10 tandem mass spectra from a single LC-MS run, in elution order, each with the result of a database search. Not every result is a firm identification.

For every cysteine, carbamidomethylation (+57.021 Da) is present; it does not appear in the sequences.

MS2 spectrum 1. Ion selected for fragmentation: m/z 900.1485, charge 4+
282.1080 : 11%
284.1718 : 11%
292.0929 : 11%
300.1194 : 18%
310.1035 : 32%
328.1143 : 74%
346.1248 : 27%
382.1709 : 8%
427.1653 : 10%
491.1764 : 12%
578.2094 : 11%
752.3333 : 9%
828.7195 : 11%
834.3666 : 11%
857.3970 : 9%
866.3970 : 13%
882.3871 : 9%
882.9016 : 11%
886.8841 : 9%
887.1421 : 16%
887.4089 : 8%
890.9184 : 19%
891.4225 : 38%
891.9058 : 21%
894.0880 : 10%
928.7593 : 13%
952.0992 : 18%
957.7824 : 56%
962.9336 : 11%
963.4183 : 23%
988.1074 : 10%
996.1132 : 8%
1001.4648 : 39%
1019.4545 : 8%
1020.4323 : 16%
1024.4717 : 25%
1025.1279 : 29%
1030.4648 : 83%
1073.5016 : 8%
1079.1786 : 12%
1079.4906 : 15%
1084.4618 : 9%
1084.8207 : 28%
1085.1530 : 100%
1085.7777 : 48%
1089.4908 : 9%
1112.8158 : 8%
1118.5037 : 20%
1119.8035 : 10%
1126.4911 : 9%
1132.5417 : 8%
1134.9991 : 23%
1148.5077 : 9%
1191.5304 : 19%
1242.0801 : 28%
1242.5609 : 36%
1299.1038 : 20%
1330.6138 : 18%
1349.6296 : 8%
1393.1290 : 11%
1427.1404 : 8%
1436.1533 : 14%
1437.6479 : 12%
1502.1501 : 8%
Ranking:
1) [Acetyl]-DSTYSMSSTLTLTKDEYERHNSYTCEATHK (tentative, 50%)
Measured neutral mass: 3596.565 Da
Peak assignments:
- 284.1718: y2
- 328.1143: b3-H2O
- 346.1248: b3
- 491.1764: b4-H2O
- 578.2094: b5-H2O
- 752.3333: y12(2+)
- 928.7593: y23(3+)
- 957.7824: y24(3+)
- 962.9336: y15(2+)
- 1001.4648: y25(3+)
- 1020.4323: y16(2+)
- 1030.4648: y26(3+)
- 1084.4618: y17(2+)
- 1084.8207: y27(3+)
- 1085.1530: y27(3+) M+1
- 1118.5037: y28(3+)
- 1126.4911: y18-NH3(2+)
- 1134.9991: y18(2+)
- 1191.5304: y19(2+)
- 1242.0801: y20(2+)
- 1242.5609: b21-H2O(2+)
- 1427.1404: b24(2+)
- 1436.1533: y24(2+)

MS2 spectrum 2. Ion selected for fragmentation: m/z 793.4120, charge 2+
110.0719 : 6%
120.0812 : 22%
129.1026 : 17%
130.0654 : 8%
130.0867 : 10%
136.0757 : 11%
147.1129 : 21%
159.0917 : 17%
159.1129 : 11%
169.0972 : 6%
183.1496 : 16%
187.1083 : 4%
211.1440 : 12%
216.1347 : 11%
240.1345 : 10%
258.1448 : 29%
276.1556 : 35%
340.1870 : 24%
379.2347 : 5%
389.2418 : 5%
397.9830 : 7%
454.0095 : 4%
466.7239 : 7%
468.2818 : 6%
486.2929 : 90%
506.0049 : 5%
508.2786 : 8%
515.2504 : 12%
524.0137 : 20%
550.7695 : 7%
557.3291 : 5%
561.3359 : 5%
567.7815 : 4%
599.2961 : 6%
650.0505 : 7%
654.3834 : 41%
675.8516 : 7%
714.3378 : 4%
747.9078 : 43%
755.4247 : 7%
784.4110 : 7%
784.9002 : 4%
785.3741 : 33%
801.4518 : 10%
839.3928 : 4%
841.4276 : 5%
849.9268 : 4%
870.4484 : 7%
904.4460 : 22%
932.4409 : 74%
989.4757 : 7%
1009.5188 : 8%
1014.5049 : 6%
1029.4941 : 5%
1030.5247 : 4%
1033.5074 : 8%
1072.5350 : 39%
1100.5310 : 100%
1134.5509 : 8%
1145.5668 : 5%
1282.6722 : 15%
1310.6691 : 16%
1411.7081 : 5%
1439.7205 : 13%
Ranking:
1) [Delta:H(2)C(2)]-CRVNSAAFPAPIEK (tentative, 40%)
Measured neutral mass: 1584.809 Da
Peak assignments:
- 120.0812: imm(F)
- 129.1026: y1-H2O
- 130.0867: y1-NH3
- 147.1129: y1
- 169.0972: internal-PA
- 183.1496: internal-PI-CO
- 211.1440: internal-PI
- 258.1448: y2-H2O
- 276.1556: y2
- 340.1870: internal-PIE
- 379.2347: internal-PAPI
- 389.2418: y3
- 466.7239: b8(2+)
- 468.2818: y4-H2O
- 486.2929: y4
- 508.2786: internal-PAPIE
- 515.2504: b9(2+)
- 550.7695: b10(2+)
- 557.3291: y5
- 599.2961: b11(2+)
- 654.3834: y6
- 714.3378: b6
- 784.4110: precursor-H2O(2+)
- 784.9002: precursor-NH3(2+)
- 785.3741: b7
- 801.4518: y7
- 904.4460: a8
- 932.4409: b8
- 1029.4941: b9
- 1072.5350: a10
- 1100.5310: b10
- 1282.6722: a12
- 1310.6691: b12
- 1411.7081: a13
- 1439.7205: b13

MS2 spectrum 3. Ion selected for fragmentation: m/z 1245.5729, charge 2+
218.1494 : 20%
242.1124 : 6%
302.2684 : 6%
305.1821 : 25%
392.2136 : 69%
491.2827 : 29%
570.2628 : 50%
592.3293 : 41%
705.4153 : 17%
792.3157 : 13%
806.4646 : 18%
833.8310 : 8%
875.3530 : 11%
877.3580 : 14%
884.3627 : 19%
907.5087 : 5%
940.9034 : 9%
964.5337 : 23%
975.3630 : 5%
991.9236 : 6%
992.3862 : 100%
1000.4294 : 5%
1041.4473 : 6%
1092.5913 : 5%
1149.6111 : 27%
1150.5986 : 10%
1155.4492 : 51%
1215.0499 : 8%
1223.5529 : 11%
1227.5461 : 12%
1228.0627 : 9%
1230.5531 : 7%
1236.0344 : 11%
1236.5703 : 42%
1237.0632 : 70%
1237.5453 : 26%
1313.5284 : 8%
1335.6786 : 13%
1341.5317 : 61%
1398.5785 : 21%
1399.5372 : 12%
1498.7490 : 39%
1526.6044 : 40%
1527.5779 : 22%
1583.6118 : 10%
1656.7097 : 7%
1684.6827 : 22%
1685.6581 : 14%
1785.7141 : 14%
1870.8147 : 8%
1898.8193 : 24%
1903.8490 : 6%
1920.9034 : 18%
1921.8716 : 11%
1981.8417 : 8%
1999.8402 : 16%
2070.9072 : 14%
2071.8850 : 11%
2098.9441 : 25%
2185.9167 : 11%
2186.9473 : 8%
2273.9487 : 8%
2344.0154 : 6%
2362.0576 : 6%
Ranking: no peptide assigned
Measured neutral mass: 2489.131 Da

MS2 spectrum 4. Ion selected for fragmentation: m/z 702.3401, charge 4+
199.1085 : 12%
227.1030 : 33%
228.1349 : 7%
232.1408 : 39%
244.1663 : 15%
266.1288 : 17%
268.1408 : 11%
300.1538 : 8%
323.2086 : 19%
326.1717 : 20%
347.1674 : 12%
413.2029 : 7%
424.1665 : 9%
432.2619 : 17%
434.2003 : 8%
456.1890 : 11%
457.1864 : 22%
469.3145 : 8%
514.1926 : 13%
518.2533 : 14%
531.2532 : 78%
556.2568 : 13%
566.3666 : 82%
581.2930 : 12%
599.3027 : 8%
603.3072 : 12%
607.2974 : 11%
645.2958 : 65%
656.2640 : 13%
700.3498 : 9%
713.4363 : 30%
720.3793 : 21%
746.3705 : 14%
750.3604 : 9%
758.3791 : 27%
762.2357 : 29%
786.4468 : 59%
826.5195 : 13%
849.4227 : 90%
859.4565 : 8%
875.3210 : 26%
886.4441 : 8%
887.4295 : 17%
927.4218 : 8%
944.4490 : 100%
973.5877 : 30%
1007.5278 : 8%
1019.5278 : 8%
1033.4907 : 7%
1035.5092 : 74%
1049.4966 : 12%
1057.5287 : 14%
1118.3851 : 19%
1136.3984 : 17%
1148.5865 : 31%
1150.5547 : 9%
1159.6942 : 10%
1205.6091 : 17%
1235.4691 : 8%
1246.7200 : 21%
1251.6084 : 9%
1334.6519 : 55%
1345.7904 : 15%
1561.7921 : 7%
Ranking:
1) QSHGKSLE[Dehydrated]WIGYIYPNNGGNGYNQK (speculative, 20%)
2) QS[Dehydrated]HGKSLEWIGYIYPNNGGNGYNQK (speculative, 10%)
3) QSHGKS[Dehydrated]LEWIGYIYPNNGGNGYNQK (speculative, 10%)
Too few site-determining ions to place the modification firmly.
Measured neutral mass: 2805.331 Da
Peak assignments (best match):
- 518.2533: b9(2+)
- 581.2930: b15(3+)
- 603.3072: b11(2+)
- 607.2974: b6-H2O
- 720.3793: b7-H2O
- 849.4227: b8
- 1033.4907: b19-H2O(2+)
- 1035.5092: b9
- 1148.5865: b10
- 1205.6091: b11

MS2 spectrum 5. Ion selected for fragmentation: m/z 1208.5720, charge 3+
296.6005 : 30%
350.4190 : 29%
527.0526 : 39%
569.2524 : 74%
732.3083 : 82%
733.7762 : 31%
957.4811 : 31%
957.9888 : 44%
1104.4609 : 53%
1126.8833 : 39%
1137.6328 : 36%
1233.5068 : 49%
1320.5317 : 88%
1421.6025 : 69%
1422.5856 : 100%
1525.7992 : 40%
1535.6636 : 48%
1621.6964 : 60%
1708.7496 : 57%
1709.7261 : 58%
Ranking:
1) SKATLTVDKSSSTAYMQ[Deamidated]LSSLTSEDSAVYYCAR as its M+2 isotope (fair, 65%)
2) GKSTLTVDKSSSTAYM[Oxidation]QLSSLTSEDSAVYYCAR as its M+1 isotope (speculative, 20%)
Measured neutral mass: 3622.694 Da (M+2 peak)
Peak assignments (best match):
- 569.2524: y4
- 732.3083: y5
- 957.4811: b18(2+)
- 957.9888: b18(2+) M+1
- 1104.4609: y9
- 1233.5068: y10
- 1320.5317: y11
- 1421.6025: y12
- 1621.6964: y14
- 1708.7496: y15

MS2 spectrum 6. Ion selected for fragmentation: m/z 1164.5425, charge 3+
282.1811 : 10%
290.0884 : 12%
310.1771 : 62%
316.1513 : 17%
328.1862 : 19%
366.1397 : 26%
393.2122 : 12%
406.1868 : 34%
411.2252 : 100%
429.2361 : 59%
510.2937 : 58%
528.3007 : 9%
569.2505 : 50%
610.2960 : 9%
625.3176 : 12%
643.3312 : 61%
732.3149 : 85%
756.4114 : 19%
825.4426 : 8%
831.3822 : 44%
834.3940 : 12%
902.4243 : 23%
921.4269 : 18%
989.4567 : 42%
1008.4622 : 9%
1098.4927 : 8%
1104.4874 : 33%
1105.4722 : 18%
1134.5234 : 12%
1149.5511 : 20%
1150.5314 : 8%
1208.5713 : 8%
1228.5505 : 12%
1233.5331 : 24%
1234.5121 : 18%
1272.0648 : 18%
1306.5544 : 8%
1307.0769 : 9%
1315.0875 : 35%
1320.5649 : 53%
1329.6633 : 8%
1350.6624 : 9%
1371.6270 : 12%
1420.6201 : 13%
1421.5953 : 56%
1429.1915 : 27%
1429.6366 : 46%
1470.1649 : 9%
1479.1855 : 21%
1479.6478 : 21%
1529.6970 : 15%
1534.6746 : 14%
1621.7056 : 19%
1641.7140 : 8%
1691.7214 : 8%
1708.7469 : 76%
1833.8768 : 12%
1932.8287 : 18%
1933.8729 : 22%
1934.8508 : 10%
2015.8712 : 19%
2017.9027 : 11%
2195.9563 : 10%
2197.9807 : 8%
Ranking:
1) ATLTVDKSSSTAYM[Oxidation]ELRSLTSEDSAVYYCAR (fair, 75%)
2) ATLTVDKSSSATYM[Oxidation]ELRSLTSEDSAVYYCAR (speculative, 10%)
Another sequence also explains some of the peaks.
Measured neutral mass: 3490.606 Da
Peak assignments (best match):
- 316.1513: internal-TVD
- 406.1868: y3
- 429.2361: internal-LTVD
- 569.2505: y4
- 732.3149: y5
- 831.3822: y6
- 902.4243: y7
- 989.4567: y8
- 1104.4874: y9
- 1233.5331: y10
- 1320.5649: y11
- 1421.5953: y12
- 1534.6746: y13
- 1621.7056: y14

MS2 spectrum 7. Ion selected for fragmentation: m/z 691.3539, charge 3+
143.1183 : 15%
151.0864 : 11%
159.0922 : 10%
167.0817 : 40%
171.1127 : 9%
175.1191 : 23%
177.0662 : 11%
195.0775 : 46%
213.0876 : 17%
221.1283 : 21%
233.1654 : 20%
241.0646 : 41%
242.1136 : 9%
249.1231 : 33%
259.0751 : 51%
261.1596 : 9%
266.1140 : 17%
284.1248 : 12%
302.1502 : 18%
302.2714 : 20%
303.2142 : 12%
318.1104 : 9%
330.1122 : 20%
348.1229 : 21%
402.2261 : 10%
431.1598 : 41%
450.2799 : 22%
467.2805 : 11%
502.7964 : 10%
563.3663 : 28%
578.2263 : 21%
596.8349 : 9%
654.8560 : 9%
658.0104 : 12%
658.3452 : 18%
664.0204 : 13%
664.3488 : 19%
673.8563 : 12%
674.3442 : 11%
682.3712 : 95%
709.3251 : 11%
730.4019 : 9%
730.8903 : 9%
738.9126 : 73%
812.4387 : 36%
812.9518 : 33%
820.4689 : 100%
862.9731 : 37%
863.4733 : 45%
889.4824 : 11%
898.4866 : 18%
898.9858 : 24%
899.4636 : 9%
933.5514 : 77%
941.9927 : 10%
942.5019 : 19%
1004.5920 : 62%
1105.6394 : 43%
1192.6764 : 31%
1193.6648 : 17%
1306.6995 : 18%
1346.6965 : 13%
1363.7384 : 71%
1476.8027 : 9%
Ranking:
1) [Delta:H(2)C(2)]-M[Oxidation]SSTFIGNSTAIQELFKR (good, 85%)
Mods: an acetaldehyde adduct on the N-terminus and oxidation on M1
Calculated monoisotopic mass: 2071.0408 Da
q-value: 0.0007
Measured neutral mass: 2071.040 Da
Peak assignments:
- 143.1183: internal-IG-CO
- 171.1127: internal-IG
- 175.1191: y1
- 221.1283: internal-TF-CO
- 233.1654: internal-FI-CO
- 249.1231: internal-TF
- 261.1596: internal-FI
- 284.1248: b3-CH4SO
- 303.2142: y2
- 330.1122: b3-H2O
- 348.1229: b3
- 402.2261: y6-NH3(2+)
- 431.1598: b4-H2O
- 450.2799: y3
- 467.2805: y7(2+)
- 502.7964: y8(2+)
- 563.3663: y4
- 578.2263: b5-H2O
- 596.8349: y10(2+)
- 673.8563: y12-NH3(2+)
- 682.3712: y12(2+)
- 709.3251: b6
- 730.4019: y13-NH3(2+)
- 738.9126: y13(2+)
- 812.4387: y14(2+)
- 820.4689: y6
- 862.9731: y15(2+)
- 863.4733: y15(2+) M+1
- 933.5514: y7
- 1004.5920: y8
- 1105.6394: y9
- 1192.6764: y10
- 1306.6995: y11
- 1346.6965: y12-NH3
- 1363.7384: y12
- 1476.8027: y13

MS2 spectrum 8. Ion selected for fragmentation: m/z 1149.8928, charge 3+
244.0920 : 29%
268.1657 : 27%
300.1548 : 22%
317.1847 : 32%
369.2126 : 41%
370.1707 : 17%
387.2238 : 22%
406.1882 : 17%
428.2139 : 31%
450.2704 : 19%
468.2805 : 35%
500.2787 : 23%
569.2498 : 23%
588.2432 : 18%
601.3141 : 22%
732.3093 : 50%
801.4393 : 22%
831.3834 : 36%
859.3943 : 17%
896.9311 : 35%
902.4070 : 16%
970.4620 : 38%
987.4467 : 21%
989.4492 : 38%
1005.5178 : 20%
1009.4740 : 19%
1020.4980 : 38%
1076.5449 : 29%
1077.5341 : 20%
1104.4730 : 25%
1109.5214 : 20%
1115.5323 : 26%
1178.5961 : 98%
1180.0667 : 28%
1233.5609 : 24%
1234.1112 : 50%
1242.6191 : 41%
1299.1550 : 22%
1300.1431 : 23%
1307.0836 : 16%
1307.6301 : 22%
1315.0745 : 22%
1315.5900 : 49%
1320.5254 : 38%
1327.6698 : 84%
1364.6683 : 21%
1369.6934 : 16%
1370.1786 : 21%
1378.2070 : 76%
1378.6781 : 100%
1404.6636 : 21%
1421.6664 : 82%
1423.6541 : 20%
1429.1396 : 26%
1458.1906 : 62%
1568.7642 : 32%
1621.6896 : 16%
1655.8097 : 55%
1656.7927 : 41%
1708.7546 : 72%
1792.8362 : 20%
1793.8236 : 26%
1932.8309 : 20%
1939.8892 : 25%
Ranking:
1) ATLTVDKSSSTAYMQLKSLTSEDSAVYYCAR as its M+1 isotope (good, 90%)
Mods: only the fixed ones
Calculated monoisotopic mass: 3445.6381 Da
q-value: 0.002
Measured neutral mass: 3446.657 Da (M+1 peak)
Peak assignments:
- 268.1657: b3-H2O
- 369.2126: b4-H2O
- 387.2238: b4
- 406.1882: y3
- 468.2805: b5-H2O
- 569.2498: y4
- 601.3141: b6
- 732.3093: y5
- 831.3834: y6
- 902.4070: y7
- 989.4492: y8
- 1104.4730: y9
- 1300.1431: b25-NH3(2+)
- 1307.0836: y23-H2O(2+)
- 1307.6301: b13-H2O
- 1423.6541: y25(2+)
- 1621.6896: y14

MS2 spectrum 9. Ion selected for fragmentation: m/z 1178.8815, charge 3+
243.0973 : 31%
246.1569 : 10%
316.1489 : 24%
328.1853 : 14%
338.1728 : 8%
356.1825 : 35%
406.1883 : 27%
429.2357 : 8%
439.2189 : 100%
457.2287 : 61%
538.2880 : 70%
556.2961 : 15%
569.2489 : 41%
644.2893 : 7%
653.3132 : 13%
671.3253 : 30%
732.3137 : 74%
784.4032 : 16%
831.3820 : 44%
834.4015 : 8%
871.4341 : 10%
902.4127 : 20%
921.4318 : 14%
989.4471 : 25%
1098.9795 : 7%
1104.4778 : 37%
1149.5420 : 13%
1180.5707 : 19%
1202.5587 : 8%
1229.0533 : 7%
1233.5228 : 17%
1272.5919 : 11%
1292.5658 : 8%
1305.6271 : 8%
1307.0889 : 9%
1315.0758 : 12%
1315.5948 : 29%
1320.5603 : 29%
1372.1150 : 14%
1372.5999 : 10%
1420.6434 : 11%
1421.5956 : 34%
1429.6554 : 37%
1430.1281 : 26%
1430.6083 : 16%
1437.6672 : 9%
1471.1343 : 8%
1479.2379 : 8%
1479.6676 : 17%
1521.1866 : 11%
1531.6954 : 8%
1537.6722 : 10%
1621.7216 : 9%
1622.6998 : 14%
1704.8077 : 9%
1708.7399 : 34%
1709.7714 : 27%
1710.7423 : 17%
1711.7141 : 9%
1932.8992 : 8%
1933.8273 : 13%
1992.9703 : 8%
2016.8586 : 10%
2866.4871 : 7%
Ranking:
1) KATLTVDTSSSTAYMELNSLTSEDSAVYYCAR (good, 90%)
Mods: only the fixed ones
Calculated monoisotopic mass: 3533.6178 Da
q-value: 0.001
Measured neutral mass: 3533.623 Da
Peptide ends: one end was not made by the enzyme
Peak assignments:
- 246.1569: y2
- 316.1489: internal-TVD
- 406.1883: y3
- 429.2357: internal-LTVD
- 569.2489: y4
- 732.3137: y5
- 831.3820: y6
- 902.4127: y7
- 989.4471: y8
- 1104.4778: y9
- 1233.5228: y10
- 1320.5603: y11
- 1421.5956: y12
- 1621.7216: y14

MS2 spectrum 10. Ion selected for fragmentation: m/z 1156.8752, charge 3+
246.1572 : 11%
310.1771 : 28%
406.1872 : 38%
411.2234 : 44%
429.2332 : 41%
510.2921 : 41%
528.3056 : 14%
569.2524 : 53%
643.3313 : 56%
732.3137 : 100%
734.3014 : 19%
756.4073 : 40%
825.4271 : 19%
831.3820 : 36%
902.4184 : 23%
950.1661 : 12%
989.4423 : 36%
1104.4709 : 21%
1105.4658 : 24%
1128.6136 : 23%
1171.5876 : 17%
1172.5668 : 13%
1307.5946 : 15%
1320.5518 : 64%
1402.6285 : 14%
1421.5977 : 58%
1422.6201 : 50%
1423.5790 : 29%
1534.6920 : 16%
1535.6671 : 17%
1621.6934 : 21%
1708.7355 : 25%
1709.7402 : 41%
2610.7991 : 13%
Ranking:
1) ATLTVDKSSSTAHM[Oxidation]ELRSLTSEDSAVYYCAR as its M+3 isotope (good, 85%)
2) ATLTVDKSSSTAH[Oxidation]MELRSLTSEDSAVYYCAR as its M+3 isotope (speculative, 5%)
Too few site-determining ions to place the modification firmly.
Mods: oxidation on M14
Calculated monoisotopic mass: 3464.6188 Da
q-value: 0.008
Measured neutral mass: 3467.604 Da (M+3 peak)
Peak assignments (best match):
- 246.1572: y2
- 406.1872: y3
- 429.2332: internal-LTVD
- 569.2524: y4
- 732.3137: y5
- 831.3820: y6
- 902.4184: y7
- 989.4423: y8
- 1104.4709: y9
- 1105.4658: y9 M+1
- 1172.5668: b22-H2O(2+)
- 1320.5518: y11
- 1421.5977: y12
- 1534.6920: y13
- 1621.6934: y14

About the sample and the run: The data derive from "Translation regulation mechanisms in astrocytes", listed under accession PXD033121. The sample under study is from Mus musculus. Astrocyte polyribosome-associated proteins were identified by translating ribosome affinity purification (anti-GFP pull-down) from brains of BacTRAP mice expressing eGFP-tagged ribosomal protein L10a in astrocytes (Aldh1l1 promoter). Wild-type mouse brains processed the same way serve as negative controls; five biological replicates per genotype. The sample was digested using trypsin. How were the spectra acquired? On Q Exactive HF, using HCD.